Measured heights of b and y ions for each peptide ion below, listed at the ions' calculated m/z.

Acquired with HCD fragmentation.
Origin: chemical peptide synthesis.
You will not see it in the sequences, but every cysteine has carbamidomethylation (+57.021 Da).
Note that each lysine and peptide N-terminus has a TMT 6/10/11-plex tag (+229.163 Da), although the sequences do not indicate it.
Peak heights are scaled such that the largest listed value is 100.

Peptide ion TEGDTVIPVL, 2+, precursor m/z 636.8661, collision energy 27
231.17	3	y2
328.22	77	y3
441.31	4	y4
632.31	3	b4
733.36	6	b5
832.42	35	b6
945.51	100	b7

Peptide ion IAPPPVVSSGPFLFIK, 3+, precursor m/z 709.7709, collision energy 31
376.28	47	y1
414.29	19	b2
489.36	52	y2
497.32	22	y6++
511.34	4	b3
636.43	100	y3
749.51	35	y4
804.52	58	b6
896.58	4	y5
903.59	33	b7
990.62	12	b8
993.63	41	y6
1050.65	16	y7
1077.65	12	b9
1134.67	30	b10
1137.69	5	y8
1224.72	10	y9

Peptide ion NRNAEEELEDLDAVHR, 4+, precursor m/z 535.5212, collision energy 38
156.59	5	y2++
175.12	24	y1
206.13	4	y3++
241.65	5	y4++
299.16	6	y5++
307.68	2	b3++
312.18	27	y2
343.20	2	b4++
355.70	3	y6++
407.72	10	b5++
411.25	21	y3
472.24	27	b6++
482.28	41	y4
536.76	100	b7++
593.31	42	b8++
597.31	53	y5
657.83	29	b9++
710.39	8	y6
715.34	93	b10++
771.88	2	b11++
820.38	2	y14++
825.42	8	y7
829.40	12	b12++
864.92	2	b13++
943.48	1	b6
954.46	2	y8
1072.52	3	b7

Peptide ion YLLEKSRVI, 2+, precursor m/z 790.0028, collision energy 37
231.17	7	y2
387.27	8	y3
393.23	100	b1
416.28	19	y5++
474.30	16	y4
480.81	6	y6++
506.32	61	b2
537.35	5	y7++
553.35	10	b5++
593.89	11	y8++
596.87	5	b6++
619.40	26	b3
674.92	85	b7++
724.46	23	b8++
748.44	30	b4
831.56	36	y5
960.60	32	y6
1073.69	37	y7
1186.77	50	y8

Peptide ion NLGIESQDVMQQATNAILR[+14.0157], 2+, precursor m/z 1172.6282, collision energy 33
189.13	58	y1
344.21	88	b1
457.30	52	b2
514.32	63	b3
600.38	18	y5
627.40	69	b4
701.43	18	y6
756.45	83	b5
843.48	28	b6
900.53	31	y8
971.54	34	b7
1028.58	25	y9
1086.56	100	b8
1159.63	42	y10
1185.63	32	b9
1258.69	60	y11
1316.67	28	b10
1373.72	22	y12
1444.73	23	b11
1501.78	16	y13
1588.81	49	y14
1717.85	21	y15
1887.96	28	y17

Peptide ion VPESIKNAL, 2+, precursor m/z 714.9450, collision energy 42
329.24	100	b1
426.29	2	b2
550.83	1	y8++
555.33	7	b3
556.86	3	b6++
613.88	4	b7++
642.37	9	b4
649.40	2	b8++
674.44	19	y4
755.45	3	b5
787.52	4	y5
874.56	9	y6
1003.60	3	y7
1100.65	35	y8

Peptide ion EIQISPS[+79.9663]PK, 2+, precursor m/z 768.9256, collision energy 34
359.21	35	b1
376.28	16	y1
472.30	24	b2
473.33	100	y2
600.36	50	b3
713.44	30	b4
737.38	4	y4
800.47	35	b5
897.52	1	b6

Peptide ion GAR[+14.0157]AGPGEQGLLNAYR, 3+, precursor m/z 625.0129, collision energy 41
175.12	92	y1
264.68	9	b3++
287.19	10	b1
328.71	4	b5++
338.18	13	y2
358.23	17	b2
377.23	2	b6++
405.74	7	b7++
409.22	15	y3
470.26	27	b8++
523.26	33	y4
534.29	19	b9++
562.80	100	b10++
609.32	4	y11++
619.35	76	b11++
636.35	33	y5
675.89	23	b12++
732.91	23	b13++
749.43	12	y6
768.43	3	b14++
806.45	42	y7
934.51	19	y8
939.52	5	b8
1063.55	6	y9
1120.57	11	y10
1124.60	6	b10
1217.63	7	y11
1237.69	3	b11
1274.65	8	y12
1345.69	5	y13

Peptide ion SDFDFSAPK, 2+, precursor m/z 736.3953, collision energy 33
316.20	4	y4++
317.20	12	b1
376.28	10	y1
432.23	48	b2
473.33	100	y2
544.37	16	y3
579.30	9	b3
631.40	20	y4
694.32	70	b4
778.47	46	y5
841.39	15	b5
893.49	8	y6
928.42	32	b6
999.46	44	b7
1040.56	19	y7
1155.59	7	y8